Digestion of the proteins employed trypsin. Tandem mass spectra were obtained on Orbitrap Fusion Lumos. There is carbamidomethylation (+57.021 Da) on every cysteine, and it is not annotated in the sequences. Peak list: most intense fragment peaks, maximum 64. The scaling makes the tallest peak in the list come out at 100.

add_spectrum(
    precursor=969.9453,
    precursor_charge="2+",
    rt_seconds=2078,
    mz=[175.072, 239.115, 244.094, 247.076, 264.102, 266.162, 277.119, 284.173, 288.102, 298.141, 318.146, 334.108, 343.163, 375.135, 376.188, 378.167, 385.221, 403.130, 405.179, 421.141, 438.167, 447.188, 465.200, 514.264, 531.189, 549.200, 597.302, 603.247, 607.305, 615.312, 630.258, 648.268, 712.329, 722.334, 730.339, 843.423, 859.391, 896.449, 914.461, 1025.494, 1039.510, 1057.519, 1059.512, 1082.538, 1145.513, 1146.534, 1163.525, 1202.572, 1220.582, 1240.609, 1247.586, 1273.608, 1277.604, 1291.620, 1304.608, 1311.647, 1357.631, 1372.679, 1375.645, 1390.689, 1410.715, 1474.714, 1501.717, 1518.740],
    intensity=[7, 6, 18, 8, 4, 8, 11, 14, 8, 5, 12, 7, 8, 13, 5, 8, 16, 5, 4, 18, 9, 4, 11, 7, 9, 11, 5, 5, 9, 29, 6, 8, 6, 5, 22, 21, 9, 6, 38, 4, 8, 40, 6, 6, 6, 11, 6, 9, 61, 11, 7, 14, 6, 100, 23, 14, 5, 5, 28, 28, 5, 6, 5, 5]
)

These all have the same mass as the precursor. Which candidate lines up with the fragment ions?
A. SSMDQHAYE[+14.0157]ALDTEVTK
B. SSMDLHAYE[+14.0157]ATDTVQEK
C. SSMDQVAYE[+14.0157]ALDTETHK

Choice C (SSMDQVAYE[+14.0157]ALDTETHK).

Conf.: good
Marked peaks: 284.173 = y2; 385.221 = y3; 514.264 = y4; 615.312 = y5; 730.339 = y6; 843.423 = y7; 914.461 = y8; 1057.519 = y9; 1220.582 = y10; 1291.620 = y11; 1390.689 = y12; 1518.740 = y13; 175.072 = b2; 421.141 = b4; 549.200 = b5; 648.268 = b6; 266.162 = y2-H2O; 597.302 = y5-H2O; 712.329 = y6-H2O; 896.449 = y8-H2O; 1039.510 = y9-H2O; 1202.572 = y10-H2O; 1273.608 = y11-H2O; 1372.679 = y12-H2O; 1501.717 = y13-NH3; 288.102 = b3-H2O; 403.130 = b4-H2O; 531.189 = b5-H2O; 630.258 = b6-H2O; 239.115 = internal TH; 244.094 = internal DQ; 247.076 = internal MD; 334.108 = internal SMD; 343.163 = internal DQV; 375.135 = internal MDQ; 378.167 = internal AYE[+14.0157]